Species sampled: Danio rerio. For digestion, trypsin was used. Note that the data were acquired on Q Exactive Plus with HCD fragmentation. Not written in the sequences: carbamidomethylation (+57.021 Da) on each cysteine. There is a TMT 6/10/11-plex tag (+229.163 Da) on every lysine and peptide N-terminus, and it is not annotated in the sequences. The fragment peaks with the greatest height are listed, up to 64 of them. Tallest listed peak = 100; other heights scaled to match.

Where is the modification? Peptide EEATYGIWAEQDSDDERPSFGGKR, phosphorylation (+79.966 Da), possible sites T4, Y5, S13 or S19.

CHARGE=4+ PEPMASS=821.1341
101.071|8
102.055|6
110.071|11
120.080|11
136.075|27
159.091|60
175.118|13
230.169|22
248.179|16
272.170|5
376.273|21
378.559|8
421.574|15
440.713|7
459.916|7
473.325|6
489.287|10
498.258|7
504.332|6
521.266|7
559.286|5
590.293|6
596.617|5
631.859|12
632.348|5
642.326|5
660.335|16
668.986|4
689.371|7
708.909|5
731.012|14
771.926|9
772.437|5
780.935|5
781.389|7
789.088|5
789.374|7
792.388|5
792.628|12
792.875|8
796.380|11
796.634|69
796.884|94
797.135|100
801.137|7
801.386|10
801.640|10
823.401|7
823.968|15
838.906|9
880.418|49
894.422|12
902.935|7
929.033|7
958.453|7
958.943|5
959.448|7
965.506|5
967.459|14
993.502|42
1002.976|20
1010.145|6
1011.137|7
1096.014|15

S13 is the modified position, so the peptide reads EEATYGIWAEQDS[Phospho]DDERPSFGGKR. S13 fits y(9)+++ at 421.574, y(7)++ at 489.287 and y(9)++ at 631.859; the alternative, S19, fails to. Modification at S13 explains b(5)+ at 823.401, b(6)+ at 880.418 and b(7)+ at 993.502; modification at Y5 does not. S13 accounts for b(4)+ at 660.335, b(6)+ at 880.418 and b(7)+ at 993.502, which T4 cannot do.

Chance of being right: 0.99
Peak annotations:
- Imm-Q, 101.07
- Imm-E, 102.06
- Imm-F, 120.08
- Imm-Y, 136.08
- Imm-W, 159.09
- y(1)+, 175.12
- cleaved tag, 230.17
- y(8)+++, 378.56
- y(9)+++, 421.57
- y(10)+++, 459.92
- y(7)++, 489.29
- y(11)+++, 498.26
- b(3)+, 559.29
- y(9)++, 631.86
- b(4)-H2O+, 642.33
- b(4)+, 660.34
- y(10)++, 689.37
- y(12)-H3PO4++, 781.39
- parent-H3PO4++++, 796.63
- parent-H3PO4++++ iso1, 796.88
- parent-H3PO4++++ iso2, 797.14
- b(5)+, 823.40
- y(13)-H3PO4++, 838.91
- b(6)+, 880.42
- y(14)-H3PO4++, 902.94
- a(7)+, 965.51
- y(15)-H3PO4++, 967.46
- b(7)+, 993.50
- y(16)-H3PO4++, 1002.98
- y(17)-H3PO4++, 1096.01